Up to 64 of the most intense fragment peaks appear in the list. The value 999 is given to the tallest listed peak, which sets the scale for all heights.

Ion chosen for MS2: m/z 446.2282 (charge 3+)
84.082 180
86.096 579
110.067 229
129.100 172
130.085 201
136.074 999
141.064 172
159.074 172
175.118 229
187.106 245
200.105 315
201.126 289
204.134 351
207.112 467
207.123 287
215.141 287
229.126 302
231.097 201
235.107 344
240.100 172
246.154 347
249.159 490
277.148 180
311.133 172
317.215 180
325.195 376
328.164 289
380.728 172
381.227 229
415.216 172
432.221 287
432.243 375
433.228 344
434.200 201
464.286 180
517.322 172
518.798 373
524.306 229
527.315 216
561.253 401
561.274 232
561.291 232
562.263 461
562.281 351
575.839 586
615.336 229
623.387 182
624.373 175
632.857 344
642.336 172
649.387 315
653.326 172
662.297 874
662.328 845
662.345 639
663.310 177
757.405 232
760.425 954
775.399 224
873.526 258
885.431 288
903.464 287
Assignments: 175.118 (y1), 246.154 (y2), 432.243 (y3), 561.274 (y4), 662.328 (y5), 775.399 (y6), 903.464 (y7), 235.107 (b2), 434.200 (b4), 562.263 (b5), 229.126 (y2-NH3), 415.216 (y3-NH3), 757.405 (y6-H2O), 207.112 (a2), 86.096 (imm. L/I), 136.074 (imm. Y)
Top hit: AYAQQLTEWAR
Confidence in the match: 90%
Chemical formula: C60H89N17O18 | Precursor error: +4.2 ppm | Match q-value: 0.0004 | Species: Homo sapiens

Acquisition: The biological source of the sample is Homo sapiens. Proteolysis was carried out with trypsin. For these measurements the instrument was TripleTOF 5600.